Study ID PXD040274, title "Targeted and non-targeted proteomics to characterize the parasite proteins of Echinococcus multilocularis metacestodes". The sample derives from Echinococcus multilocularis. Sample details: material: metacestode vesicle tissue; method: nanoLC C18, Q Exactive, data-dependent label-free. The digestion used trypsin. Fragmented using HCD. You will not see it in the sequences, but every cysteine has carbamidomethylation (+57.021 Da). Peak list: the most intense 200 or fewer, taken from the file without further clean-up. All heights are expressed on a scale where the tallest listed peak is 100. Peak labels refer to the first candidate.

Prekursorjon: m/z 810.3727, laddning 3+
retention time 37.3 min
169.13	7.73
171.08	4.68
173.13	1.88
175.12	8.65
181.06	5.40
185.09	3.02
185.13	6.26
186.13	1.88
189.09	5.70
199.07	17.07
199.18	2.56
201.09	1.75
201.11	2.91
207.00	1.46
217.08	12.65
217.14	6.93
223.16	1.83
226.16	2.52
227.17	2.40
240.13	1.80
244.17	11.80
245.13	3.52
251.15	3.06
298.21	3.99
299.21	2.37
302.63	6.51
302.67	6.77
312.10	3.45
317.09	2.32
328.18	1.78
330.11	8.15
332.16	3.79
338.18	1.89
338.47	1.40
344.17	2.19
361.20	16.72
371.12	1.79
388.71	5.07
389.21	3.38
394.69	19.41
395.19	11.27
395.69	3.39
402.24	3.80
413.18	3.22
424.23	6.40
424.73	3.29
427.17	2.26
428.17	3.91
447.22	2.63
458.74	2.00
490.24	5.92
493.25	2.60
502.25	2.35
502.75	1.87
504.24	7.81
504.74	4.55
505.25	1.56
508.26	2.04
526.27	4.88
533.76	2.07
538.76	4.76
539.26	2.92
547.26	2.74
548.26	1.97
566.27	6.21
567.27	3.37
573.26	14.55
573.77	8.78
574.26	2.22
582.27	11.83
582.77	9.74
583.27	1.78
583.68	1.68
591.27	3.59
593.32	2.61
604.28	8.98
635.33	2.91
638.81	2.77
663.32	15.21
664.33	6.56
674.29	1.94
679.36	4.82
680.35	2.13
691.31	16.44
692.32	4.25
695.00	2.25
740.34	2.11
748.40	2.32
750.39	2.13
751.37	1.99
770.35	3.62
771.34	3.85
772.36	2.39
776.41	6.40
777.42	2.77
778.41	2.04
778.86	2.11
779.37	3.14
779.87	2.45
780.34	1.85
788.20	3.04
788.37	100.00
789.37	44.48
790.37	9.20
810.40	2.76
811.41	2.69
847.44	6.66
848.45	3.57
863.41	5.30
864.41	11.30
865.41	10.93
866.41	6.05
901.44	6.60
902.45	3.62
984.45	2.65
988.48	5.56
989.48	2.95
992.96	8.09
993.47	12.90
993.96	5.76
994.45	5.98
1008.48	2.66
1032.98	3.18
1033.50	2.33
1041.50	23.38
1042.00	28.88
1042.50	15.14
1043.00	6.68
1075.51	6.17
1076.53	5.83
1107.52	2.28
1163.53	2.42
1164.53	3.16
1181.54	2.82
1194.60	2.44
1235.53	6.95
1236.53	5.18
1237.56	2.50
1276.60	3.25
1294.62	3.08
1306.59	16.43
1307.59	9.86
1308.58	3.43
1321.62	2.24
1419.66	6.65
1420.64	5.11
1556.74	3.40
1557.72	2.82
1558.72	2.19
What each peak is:
y1 +R 175.12
y2 +W 361.20
y3 +E 490.24
y4 +G 547.26
y5 +G 604.28
y6 +S 691.31
y7 +P 788.37
y7++ 394.69
y8 +L 901.44
y9 +S 988.48
y10 +S 1075.51
y11 +C 1235.53
y12 +A 1306.59
y13 +I 1419.66
y14 +H 1556.74
y14++ 778.86
y18++ 992.96
y19++ +P 1041.50
b2 +ES 217.08
y2-NH3 344.17
y6-NH3 674.29
y7-H2O 770.35
y7-NH3 771.34
y18-NH3++ 984.45
y19-NH3++ 1032.98
b2-H2O 199.07
b3-H2O 330.11
b4-H2O 427.17
a2 189.09
int. PS 185.09
int. IA 185.13
int. LH-CO 223.16
int. LH 251.15
int. MSL 332.16
int. SLH 338.18
int. SMPP 413.18
int. PSGGE 428.17
int. PPMSL 526.27
int. PMSLH 566.27
int. PPMSLH 663.32
int. PMSLHI 679.36
int. IA iso1 186.13
y7++ iso1 395.19
y7++ iso2 395.69
y4 iso1 548.26
int. PPMSLH iso1 664.33
y6 iso1 692.32
y14++ iso1 779.37
y14++ iso2 779.87
y7 iso1 789.37
y7 iso2 790.37
y8 iso1 902.45
y9 iso1 989.48
y18++ iso1 993.47
y19++ iso1 1042.00
y19++ iso2 1042.50
y19++ iso3 1043.00
y10 iso1 1076.53
y11 iso1 1236.53
y12 iso1 1307.59
y12 iso2 1308.58
Putative peptide: ESMPPMSLHIACSSLPSGGEWR
Certainty: 0.99
Formula: C103H161N29O33S3
Calculated mass: 2428.0974 Da
Error: -0.5 ppm
Explained intensity: 62%
Backbone bonds with an ion: 17 of 21
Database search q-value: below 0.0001
Source protein: Microtubule associated protein 1A (EmuJ_000733000, A0A068Y5F7)
Residues: 153-174
Observed mass: 2428.096 Da
Order not fixed by the main ion series: E1-S2, P5-L8